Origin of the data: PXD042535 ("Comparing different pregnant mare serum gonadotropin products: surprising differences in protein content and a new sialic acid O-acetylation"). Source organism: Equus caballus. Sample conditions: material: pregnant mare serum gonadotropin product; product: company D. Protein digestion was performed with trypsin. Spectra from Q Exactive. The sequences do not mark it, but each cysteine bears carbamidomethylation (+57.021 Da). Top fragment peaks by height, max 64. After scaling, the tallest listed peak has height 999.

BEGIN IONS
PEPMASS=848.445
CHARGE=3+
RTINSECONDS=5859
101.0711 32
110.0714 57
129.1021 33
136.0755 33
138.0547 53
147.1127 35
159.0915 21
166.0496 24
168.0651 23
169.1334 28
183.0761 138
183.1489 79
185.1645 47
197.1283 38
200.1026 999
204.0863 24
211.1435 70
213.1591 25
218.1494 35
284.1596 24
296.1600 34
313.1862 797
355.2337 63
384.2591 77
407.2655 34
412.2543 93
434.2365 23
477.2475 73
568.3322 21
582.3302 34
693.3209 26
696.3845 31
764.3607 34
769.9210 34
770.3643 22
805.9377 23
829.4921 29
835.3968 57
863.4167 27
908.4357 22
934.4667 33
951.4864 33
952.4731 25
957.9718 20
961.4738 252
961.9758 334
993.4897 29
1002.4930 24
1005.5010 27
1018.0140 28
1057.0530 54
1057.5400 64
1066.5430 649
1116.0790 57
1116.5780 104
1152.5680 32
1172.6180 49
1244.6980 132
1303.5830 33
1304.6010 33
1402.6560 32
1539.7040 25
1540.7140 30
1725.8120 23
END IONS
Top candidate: AQLVPLPVSVHVEFAVAATDCVAK, carrying a sodium ion in place of a proton (+21.982 Da) at an undetermined site
Reliability: 90%
Protein: Alpha-2-HS-glycoprotein (AHSG, A0A5F5Q0V8) | Location: 187-210
Matched peaks:
ion	m/z
y1	147.11
y2	218.15
y4	477.25
y6	693.32
y7	764.36
y8	835.40
y9	934.47
y10	1005.50
y11	1152.57
y12	1303.58
y13	1402.66
y14(2+)	770.36
y16	1725.81
y16(2+)	863.42
y18(2+)	961.47
y19(2+)	1018.01
y20(2+)	1066.54
y21(2+)	1116.08
y22(2+)	1172.62
b2	200.10
b3	313.19
b4	412.25
b13(2+)	696.38
b14(2+)	769.92
y1-18	129.10
y18-18(2+)	952.47
y20-18(2+)	1057.54
b2-17	183.08
b3-17	296.16
a4	384.26
int VP-28	169.13
int PL-28	183.15
int LV-28	185.16
int VP	197.13
int PL	211.14
int LV	213.16
int PVS	284.16
int VPLP	407.27
imm(Q)	101.07
imm(H)	110.07
y18(2+) iso1	961.98
y21(2+) iso1	1116.58